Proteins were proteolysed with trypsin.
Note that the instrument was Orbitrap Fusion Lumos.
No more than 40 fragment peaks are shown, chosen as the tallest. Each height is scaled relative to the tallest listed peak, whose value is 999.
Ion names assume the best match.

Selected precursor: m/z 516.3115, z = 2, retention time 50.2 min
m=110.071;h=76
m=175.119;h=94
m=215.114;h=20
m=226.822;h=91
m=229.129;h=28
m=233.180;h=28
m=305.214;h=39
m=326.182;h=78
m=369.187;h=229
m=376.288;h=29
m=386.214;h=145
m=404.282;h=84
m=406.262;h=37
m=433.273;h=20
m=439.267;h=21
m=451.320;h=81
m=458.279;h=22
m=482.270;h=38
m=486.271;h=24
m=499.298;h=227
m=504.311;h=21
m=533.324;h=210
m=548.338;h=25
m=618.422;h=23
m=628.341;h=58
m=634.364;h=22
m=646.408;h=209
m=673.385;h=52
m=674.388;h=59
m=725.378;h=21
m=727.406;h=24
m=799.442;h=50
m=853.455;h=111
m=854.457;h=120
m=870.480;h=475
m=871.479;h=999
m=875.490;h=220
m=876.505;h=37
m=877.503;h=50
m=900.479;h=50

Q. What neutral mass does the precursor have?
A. Evaluating 2 × (m/z − 1.00728) gives 1030.608 Da.

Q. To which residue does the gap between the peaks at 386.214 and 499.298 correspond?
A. The gap is 113.084, which matches leucine or isoleucine (L/I), residue mass 113.084.

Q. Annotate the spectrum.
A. 175.119 (y(1)), 386.214 (y(4)), 499.298 (y(5)), 628.341 (y(6)), 404.282 (b(1)), 533.324 (b(2)), 646.408 (b(3)), 215.114 (y(2)-NH3), 369.187 (y(4)-NH3), 482.270 (y(5)-NH3), 376.288 (a(1)), 305.214 (whole tag)

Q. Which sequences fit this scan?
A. [TMTpro]-VELPGGR
Certainty: strong, 95%

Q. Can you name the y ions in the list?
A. y1, y4, y5 and y6.